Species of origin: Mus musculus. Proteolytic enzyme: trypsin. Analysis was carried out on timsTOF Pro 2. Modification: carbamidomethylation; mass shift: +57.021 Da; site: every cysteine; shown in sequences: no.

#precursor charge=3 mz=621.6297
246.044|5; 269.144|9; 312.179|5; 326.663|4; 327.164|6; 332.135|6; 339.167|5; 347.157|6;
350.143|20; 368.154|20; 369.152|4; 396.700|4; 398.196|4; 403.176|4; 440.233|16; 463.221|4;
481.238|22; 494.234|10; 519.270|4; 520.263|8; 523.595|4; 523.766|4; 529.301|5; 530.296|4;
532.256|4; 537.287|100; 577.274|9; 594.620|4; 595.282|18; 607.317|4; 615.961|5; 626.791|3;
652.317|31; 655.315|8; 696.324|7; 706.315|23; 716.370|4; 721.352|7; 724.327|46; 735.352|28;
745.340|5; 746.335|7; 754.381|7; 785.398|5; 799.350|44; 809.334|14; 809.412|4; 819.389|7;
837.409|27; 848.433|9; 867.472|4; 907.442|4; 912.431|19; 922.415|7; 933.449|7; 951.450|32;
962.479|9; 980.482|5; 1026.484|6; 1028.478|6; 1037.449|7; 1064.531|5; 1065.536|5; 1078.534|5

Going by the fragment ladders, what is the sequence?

With a charge of 3+, the precursor at m/z 621.6297 amounts to 1861.867 Da as a neutral molecule.

Stepping through the y ions from the C-terminus, beginning from water plus a proton (19.018):
y2 312.179: +293.161 = a gap (could be H + R, in either order)
y3 440.233: +128.054 = Q
y4 537.287: +97.054 = P
y5 652.317: +115.030 = D
y6 799.350: +147.033 = M(+15.99)
y7 912.431: +113.081 = L/I
y8 1026.484: +114.053 = N
Last y ion to MH+: 836.39 = a gap, left open

The b series goes from the N-terminus, and its starting value is a proton (1.007):
b? 368.154: +367.147 = a gap, left open
b? 481.238: +113.084 = L/I
b? 595.282: +114.044 = N
b? 724.327: +129.045 = E
b? 837.409: +113.082 = L/I
b? 951.450: +114.041 = N
b? 1064.531: +113.081 = L/I

Sequence with mass gaps: [367.147]LNELNLM[Oxidation]DPQ[293.161]. L stands for leucine or isoleucine, which have the same mass.

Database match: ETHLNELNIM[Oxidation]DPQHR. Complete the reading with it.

367.147 Da is ETH, whose residues add up to 367.149.
293.161 Da is HR, whose residues add up to 293.160.
Its calculated mass is 1861.874 Da, and the precursor gives 1861.867.

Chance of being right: 0.99
Annotated peaks:
537.287	y_4
724.327	b_6
799.350	y_6
951.450	b_8
652.317	y_5
735.352	y_6-CH4SO
837.409	b_7
706.315	b_6-H2O
481.238	b_4
368.154	b_3
350.143	b_3-H2O
912.431	y_7
595.282	b_5
440.233	y_3
494.234	int(HLNE)
577.274	b_5-H2O
962.479	y_8-CH4SO
269.144	y_4²⁺
848.433	y_7-CH4SO
520.263	y_4-NH3
819.389	b_7-H2O
696.324	a_6
933.449	b_8-H2O
1026.484	y_8
1065.536	b_9 M+1
615.961	p-NH3³⁺
1064.531	b_9
312.179	y_2
523.766	b_9-H2O²⁺
326.663	y_5²⁺
809.412	a_7
463.221	b_4-H2O